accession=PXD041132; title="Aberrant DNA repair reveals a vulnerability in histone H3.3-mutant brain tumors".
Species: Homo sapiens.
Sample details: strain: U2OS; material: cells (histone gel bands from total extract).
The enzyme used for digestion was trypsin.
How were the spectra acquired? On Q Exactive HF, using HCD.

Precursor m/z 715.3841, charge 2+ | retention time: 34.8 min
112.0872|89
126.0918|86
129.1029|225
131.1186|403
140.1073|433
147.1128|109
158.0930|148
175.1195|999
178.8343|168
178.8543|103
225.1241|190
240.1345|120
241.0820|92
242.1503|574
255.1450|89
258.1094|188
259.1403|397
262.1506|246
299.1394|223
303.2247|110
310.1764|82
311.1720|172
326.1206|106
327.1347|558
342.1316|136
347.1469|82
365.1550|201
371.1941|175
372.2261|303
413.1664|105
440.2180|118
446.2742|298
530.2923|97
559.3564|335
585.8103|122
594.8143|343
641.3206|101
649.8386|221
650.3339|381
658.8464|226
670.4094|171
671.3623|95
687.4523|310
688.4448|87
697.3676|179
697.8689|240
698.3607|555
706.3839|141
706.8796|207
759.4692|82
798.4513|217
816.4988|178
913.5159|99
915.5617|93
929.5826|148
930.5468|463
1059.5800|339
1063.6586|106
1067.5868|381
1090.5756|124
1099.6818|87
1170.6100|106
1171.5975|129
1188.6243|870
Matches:
  LQEENEKLK(prop)SR, probability 0.90
Modified residues: propionylation on K9
Calculated mass: 1428.7573 Da
Precursor mass error: -2.5 ppm
Bonds covered: 10 of 10
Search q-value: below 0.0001
Protein match: Leucine zipper transcription factor-like protein 1 (LZTFL1, Q9NQ48)
Location: 157-167
Taxon: Homo sapiens
Precursor neutral mass: 1428.754 Da
Residues the ladder does not order: none
Matched peaks: 112.09 = imm(R-NH3); 158.09 = y1-NH3; 175.12 = y1; 225.12 = b2-NH3; 242.15 = b2; 258.11 = internal QE; 262.15 = y2; 371.19 = b3; 446.27 = y3; 530.29 = y8++; 559.36 = y4; 585.81 = y9-H2O++; 594.81 = y9++; 649.84 = y10-H2O++; 650.33 = y10-NH3++; 658.85 = y10++; 687.45 = y5; 706.38 = parent-H2O++; 706.88 = parent-NH3++; 816.50 = y6; 913.52 = y7-NH3; 930.55 = y7; 1059.58 = y8; 1170.61 = y9-H2O; 1171.60 = y9-NH3; 1188.62 = y9